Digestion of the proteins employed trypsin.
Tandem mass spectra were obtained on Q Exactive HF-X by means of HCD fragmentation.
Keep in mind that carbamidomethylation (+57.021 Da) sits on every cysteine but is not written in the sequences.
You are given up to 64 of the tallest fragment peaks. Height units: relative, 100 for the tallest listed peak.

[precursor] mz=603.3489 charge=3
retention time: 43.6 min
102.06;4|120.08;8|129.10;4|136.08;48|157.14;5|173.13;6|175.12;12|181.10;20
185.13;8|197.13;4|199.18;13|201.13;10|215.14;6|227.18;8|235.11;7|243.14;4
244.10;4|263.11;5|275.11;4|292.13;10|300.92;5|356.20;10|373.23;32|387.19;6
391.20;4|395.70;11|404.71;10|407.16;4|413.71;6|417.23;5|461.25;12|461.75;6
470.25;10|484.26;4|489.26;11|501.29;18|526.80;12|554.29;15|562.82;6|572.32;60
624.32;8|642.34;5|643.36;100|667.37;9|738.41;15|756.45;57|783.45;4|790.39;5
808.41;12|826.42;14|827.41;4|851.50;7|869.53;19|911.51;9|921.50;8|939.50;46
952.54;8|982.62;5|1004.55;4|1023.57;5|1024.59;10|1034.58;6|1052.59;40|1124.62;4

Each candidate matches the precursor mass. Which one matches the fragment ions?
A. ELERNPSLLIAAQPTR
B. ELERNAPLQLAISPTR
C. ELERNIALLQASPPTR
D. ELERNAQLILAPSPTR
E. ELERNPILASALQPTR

ELERNPSLLIAAQPTR, labeled A.

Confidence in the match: almost certain
Identified fragments:
175.12: y1
373.23: y3
501.29: y4
572.32: y5
643.36: y6
756.45: y7
869.53: y8
982.62: y9
783.45: y14^2+
243.14: b2
642.34: b5
826.42: b7
413.71: b7^2+
939.50: b8
470.25: b8^2+
1052.59: b9
526.80: b9^2+
356.20: y3-NH3
484.26: y4-NH3
624.32: b5-H2O
808.41: b7-H2O
404.71: b7-H2O^2+
921.50: b8-H2O
461.25: b8-H2O^2+
1034.58: b9-H2O
102.06: a1
215.14: a2
911.51: a8
1024.59: a9
157.14: int(IA-CO)
173.13: int(SL-CO)
185.13: int(IA)
199.18: int(LL-CO)
201.13: int(SL)
227.18: int(LL)
Likely interfering peptide: YQDFETATLAIHNGAR (3+, m/z 602.97): b2 292.13, b3 407.16, y4 417.23, y5 554.29, y6 667.37, y7 738.41, y8 851.50, y9 952.54